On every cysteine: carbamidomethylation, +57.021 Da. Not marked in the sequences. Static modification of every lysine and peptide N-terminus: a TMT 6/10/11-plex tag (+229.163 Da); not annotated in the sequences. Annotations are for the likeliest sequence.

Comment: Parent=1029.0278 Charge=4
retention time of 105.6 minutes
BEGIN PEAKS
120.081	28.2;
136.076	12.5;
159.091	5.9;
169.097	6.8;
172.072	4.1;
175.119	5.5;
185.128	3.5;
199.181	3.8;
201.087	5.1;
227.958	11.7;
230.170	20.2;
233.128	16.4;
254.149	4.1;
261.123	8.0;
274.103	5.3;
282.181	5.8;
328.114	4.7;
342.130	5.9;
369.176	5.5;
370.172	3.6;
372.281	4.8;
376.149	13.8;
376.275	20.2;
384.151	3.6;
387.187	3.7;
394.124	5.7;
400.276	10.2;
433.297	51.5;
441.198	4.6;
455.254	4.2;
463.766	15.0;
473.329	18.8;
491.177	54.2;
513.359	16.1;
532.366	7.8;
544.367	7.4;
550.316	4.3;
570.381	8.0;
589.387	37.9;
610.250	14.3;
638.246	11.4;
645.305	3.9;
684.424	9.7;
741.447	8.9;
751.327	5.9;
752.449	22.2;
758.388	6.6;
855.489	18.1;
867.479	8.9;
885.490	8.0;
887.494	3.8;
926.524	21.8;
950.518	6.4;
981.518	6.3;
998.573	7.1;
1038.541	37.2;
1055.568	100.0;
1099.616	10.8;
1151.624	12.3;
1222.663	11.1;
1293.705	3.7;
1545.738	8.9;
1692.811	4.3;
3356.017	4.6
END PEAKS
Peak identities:
120.081  imm. F
136.076  imm. Y
172.072  int. GN
185.128  int. LA
201.087  int. AE
230.170  tag ion
233.128  int. PY-CO
261.123  int. PY
274.103  int. DGT
372.281  a2
376.149  int. PYD
376.275  y1
387.187  int. IDGT
394.124  int. YDD
400.276  b2
433.297  y2
491.177  int. PYDD
513.359  b3
532.366  y3
570.381  b4
589.387  y4
638.246  int. PYDDF
684.424  b5
741.447  b6
751.327  int. PYDDFL
752.449  y5
855.489  b7
867.479  y6
926.524  b8
981.518  y7
1038.541  y8
1055.568  b9
1151.624  y9
1222.663  y10
1293.705  y11
1545.738  b13
1692.811  b14
Proposed peptides:
1) GLLGNGNAEPYDDFLLIDGTLAENSAALGNDYGVGK selected as M+1 (confidence 95%)
PTMs: only the fixed ones
Monoisotopic mass: 4111.0792 Da
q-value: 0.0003
Protein: Apolipophorins (apolpp, Q9V496)
Protein positions: 2913-2948
Residues the ladder does not order: G1-L2, P10-D13, L15-S25

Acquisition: Species of origin: Drosophila melanogaster. Sample conditions: material: embryos; time: 18-24 h after egg laying; extract: anti-HA immunoprecipitation; mixed conditions: BRWD3-HA IP and Oregon-R control IP, 3 replicates each. Cleaved with trypsin. Instrument: Orbitrap Fusion, HCD.